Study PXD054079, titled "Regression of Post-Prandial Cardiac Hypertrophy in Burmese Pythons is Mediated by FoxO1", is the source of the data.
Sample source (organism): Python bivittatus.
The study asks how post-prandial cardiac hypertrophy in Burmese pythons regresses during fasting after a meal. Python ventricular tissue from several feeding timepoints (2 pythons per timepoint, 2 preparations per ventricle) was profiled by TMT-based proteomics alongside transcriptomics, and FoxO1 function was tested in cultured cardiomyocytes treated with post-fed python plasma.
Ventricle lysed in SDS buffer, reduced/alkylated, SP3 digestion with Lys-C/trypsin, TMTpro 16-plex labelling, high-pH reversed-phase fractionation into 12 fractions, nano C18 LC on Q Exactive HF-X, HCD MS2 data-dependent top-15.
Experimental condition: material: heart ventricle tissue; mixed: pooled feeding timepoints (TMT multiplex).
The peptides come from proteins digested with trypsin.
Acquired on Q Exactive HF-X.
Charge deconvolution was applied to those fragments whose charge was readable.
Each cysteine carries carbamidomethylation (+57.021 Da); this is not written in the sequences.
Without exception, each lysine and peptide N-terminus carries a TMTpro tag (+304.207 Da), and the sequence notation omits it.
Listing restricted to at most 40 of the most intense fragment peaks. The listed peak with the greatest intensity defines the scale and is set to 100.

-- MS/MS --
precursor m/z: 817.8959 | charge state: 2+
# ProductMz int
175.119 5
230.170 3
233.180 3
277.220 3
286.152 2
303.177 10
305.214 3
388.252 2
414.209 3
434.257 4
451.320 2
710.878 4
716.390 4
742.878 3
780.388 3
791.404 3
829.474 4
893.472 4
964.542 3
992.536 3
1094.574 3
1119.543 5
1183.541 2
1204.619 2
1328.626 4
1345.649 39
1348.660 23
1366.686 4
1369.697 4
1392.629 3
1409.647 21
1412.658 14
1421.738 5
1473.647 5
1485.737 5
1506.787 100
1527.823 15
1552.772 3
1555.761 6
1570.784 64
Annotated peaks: y(1) +R at 175.12 | y(2) +Q at 303.18 | y(9) at 1183.54 | b(4) at 780.39 | b(5) +L at 893.47 | y(2)-NH3 at 286.15 | y(3)-H2O at 414.21 | y(6)-CH4SO at 791.40 | y(9)-CH4SO at 1119.54 | b(4)-CH4SO at 716.39 | b(5)-CH4SO at 829.47 | b(6)-CH4SO at 992.54 | cleaved tag at 305.21
ID: M(+15.99)AQELYM(+15.99)EQR 90%
Elemental formula: C62[13C]7H112N16[15N]2O23S2
Calculated mass: 1633.7765 Da
Precursor mass error: +0.5 ppm
Matched intensity: 13%
Cleavages seen: 5 of 9
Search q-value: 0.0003
Taxon: Python bivittatus
Stretches of unproven order: A2-E4, Y6-E8